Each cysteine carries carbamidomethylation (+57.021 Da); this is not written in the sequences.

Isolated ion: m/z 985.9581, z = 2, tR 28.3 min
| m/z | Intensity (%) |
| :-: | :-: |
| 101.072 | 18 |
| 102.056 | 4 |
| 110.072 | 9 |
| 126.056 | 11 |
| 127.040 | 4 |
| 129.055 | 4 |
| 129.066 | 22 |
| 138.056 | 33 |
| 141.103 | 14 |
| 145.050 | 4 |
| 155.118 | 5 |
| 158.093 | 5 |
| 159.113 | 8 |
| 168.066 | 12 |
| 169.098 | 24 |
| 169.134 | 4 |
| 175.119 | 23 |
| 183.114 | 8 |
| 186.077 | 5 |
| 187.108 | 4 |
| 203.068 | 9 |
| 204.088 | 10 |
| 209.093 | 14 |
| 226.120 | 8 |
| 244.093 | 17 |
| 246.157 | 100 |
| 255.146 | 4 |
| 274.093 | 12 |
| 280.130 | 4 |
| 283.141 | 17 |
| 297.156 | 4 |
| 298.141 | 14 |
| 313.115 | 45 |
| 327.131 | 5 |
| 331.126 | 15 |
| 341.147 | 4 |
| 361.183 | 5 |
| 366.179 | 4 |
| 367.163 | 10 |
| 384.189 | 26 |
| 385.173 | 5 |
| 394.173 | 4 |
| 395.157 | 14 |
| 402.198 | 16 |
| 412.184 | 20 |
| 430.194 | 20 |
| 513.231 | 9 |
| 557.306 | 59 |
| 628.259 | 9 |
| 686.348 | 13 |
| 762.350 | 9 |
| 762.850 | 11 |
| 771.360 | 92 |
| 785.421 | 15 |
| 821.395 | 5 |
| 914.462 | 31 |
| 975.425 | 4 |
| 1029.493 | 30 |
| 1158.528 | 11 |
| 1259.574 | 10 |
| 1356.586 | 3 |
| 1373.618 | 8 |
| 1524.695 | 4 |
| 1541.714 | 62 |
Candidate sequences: {"GADSVPANTEN[+0.9840]EVEPVDAR": "near certain"}
Modifications: deamidation on N11; Monoisotopic mass: 1969.8865 Da; Mass error: +7.7 ppm; Share of listed intensity explained: 78%; Bonds covered: 15 of 18; Protein: Amyloid-beta precursor protein (APP, P05067); Protein's organism: Homo sapiens; Neutral mass: 1969.902 Da; Stretches of unproven order: G1-A2, P6-A7, P15-V16
Peak identities: {"101.072": "a2", "102.056": "E immonium", "129.066": "b2", "141.103": "internal-PA-CO", "158.093": "y1-NH3", "159.113": "internal-SV-CO", "169.098": "internal-PA", "175.119": "y1", "187.108": "internal-SV", "203.068": "internal-DS", "244.093": "b3", "246.157": "y2", "283.141": "internal-PAN", "313.115": "b4-H2O", "331.126": "b4", "361.183": "y3", "384.189": "internal-PANT", "402.198": "a5", "412.184": "b5-H2O", "430.194": "b5", "513.231": "internal-PANTE", "557.306": "y5", "628.259": "internal-PANTEN[+0.9840]", "686.348": "y6", "762.350": "y14-H2O^2+", "762.850": "y14-NH3^2+", "771.360": "y14^2+", "785.421": "y7", "914.462": "y8", "1029.493": "y9", "1158.528": "y10", "1259.574": "y11", "1356.586": "y12-NH3", "1373.618": "y12", "1524.695": "y14-NH3", "1541.714": "y14"}

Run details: Sample organism: Homo sapiens. These are HCD spectra.